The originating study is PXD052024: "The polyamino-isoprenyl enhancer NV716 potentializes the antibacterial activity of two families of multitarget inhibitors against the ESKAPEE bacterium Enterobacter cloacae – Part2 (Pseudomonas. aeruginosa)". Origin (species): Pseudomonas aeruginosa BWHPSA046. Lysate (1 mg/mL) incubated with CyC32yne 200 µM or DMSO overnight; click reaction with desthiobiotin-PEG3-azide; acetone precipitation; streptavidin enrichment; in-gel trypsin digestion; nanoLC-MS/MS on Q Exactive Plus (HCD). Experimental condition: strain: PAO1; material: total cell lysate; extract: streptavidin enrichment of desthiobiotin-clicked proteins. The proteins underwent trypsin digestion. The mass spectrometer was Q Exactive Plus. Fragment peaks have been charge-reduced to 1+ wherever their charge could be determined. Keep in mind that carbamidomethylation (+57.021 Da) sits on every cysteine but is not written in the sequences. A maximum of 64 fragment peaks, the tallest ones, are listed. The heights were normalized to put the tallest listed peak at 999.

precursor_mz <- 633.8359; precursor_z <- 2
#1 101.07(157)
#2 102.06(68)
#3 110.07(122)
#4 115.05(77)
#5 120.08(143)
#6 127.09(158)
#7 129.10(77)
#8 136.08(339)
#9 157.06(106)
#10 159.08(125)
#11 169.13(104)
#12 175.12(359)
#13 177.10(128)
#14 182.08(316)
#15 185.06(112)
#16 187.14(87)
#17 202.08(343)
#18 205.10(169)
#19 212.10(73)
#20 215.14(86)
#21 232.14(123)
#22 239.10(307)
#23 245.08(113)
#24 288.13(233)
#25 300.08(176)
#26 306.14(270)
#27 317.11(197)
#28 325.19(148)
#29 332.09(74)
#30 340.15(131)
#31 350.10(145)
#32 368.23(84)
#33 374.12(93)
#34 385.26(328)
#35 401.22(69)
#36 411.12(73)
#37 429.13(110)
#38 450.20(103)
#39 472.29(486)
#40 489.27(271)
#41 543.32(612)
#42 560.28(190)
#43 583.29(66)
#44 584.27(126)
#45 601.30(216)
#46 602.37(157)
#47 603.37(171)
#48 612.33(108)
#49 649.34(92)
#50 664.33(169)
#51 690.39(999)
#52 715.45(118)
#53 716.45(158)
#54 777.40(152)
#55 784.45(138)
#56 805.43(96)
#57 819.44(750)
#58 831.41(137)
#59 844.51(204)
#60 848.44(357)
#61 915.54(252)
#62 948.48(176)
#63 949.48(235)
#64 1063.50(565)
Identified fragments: 175.12 y1; 232.14 y2; 649.34 y5; 777.40 y6; 848.44 y7; 205.10 b2; 306.14 b3; 784.45 y7-CH4SO; 831.41 y7-NH3; 288.13 b3-H2O; 401.22 b4-H2O; 601.30 b6-NH3; 177.10 a2; 101.07 Imm-Q; 120.08 Imm-F
First choice: GFTLAQK[Carbamyl]M[Oxidation]VGR 0.90
Modified residues: carbamylation on K7 and oxidation on M8
Chemical formula: C54H91N17O16S
Monoisotopic mass: 1265.6550 Da
Error: +1.7 ppm
Explained intensity: 21%
Cleavages seen: 7 of 10
Source protein: Aconitate hydratase B (acnB, Q9I2V5)
Residues: 381-391
Species: Pseudomonas aeruginosa
Precursor neutral mass: 1265.657 Da
Residues whose order the peaks leave open: G1-F2, K7-V9